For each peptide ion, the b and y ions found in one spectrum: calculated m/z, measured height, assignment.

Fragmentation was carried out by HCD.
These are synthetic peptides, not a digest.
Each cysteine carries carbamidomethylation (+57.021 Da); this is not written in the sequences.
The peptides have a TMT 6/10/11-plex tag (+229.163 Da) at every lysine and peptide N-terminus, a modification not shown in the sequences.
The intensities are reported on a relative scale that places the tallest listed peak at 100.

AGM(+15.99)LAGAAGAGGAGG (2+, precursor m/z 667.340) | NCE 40
#1 133.061 <32> (y2)
#2 204.098 <13> (y3)
#3 261.119 <6> (y4)
#4 301.207 <13> (b1)
#5 318.141 <6> (y5)
#6 358.229 <11> (b2)
#7 505.264 <51> (b3)
#8 618.348 <55> (b4)
#9 689.385 <38> (b5)
#10 746.407 <100> (b6)
#11 817.444 <60> (b7)
#12 888.481 <19> (b8)
#13 945.503 <21> (b9)
#14 1016.540 <4> (b10)

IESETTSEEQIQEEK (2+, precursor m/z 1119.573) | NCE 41
#1 343.254 <85> (b1)
#2 376.276 <94> (y1)
#3 472.297 <100> (b2)
#4 505.318 <63> (y2)
#5 559.329 <41> (b3)
#6 634.361 <40> (y3)
#7 688.371 <69> (b4)
#8 762.419 <46> (y4)
#9 789.419 <32> (b5)
#10 875.504 <20> (y5)
#11 890.467 <25> (b6)
#12 977.499 <11> (b7)
#13 1003.562 <8> (y6)
#14 1106.542 <23> (b8)
#15 1132.605 <6> (y7)
#16 1235.584 <18> (b9)
#17 1348.679 <5> (y9)
#18 1363.643 <14> (b10)
#19 1449.727 <3> (y10)
#20 1476.727 <4> (b11)

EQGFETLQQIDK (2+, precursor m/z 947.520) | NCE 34
#1 359.213 <31> (b1)
#2 376.276 <100> (y1)
#3 487.271 <20> (b2)
#4 491.303 <24> (y2)
#5 544.293 <10> (b3)
#6 604.387 <13> (y3)
#7 691.361 <10> (b4)
#8 732.445 <13> (y4)
#9 820.404 <16> (b5)
#10 860.504 <10> (y5)
#11 921.452 <13> (b6)
#12 973.588 <6> (y6)
#13 1034.536 <10> (b7)
#14 1074.636 <8> (y7)
#15 1162.594 <9> (b8)
#16 1203.678 <5> (y8)
#17 1290.653 <7> (b9)
#18 1350.747 <2> (y9)
#19 1403.737 <4> (b10)
#20 1407.768 <4> (y10)
#21 1518.764 <9> (b11)
#22 1535.827 <2> (y11)

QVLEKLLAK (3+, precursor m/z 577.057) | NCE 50
#1 358.229 <100> (b1)
#2 376.276 <32> (y1)
#3 447.313 <35> (y2)
#4 457.297 <54> (b2)
#5 515.873 <2> (y5^2+)
#6 528.845 <12> (b5^2+)
#7 560.397 <25> (y3)
#8 570.381 <31> (b3)
#9 580.394 <1> (y6^2+)
#10 585.387 <5> (b6^2+)
#11 636.936 <2> (y7^2+)
#12 641.929 <2> (b7^2+)
#13 673.481 <15> (y4)
#14 686.471 <2> (y8^2+)
#15 699.424 <37> (b4)
#16 1159.781 <1> (y6)

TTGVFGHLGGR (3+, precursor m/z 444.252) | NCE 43
#1 175.119 <27> (y1)
#2 232.140 <4> (y2)
#3 270.156 <16> (y5^2+)
#4 289.162 <55> (y3)
#5 298.667 <4> (y6^2+)
#6 331.218 <22> (b1)
#7 372.201 <1> (y7^2+)
#8 402.246 <73> (y4)
#9 432.266 <25> (b2)
#10 489.287 <100> (b3)
#11 539.305 <9> (y5)
#12 588.355 <44> (b4)
#13 596.326 <17> (y6)
#14 735.424 <10> (b5)
#15 743.395 <7> (y7)
#16 792.445 <9> (b6)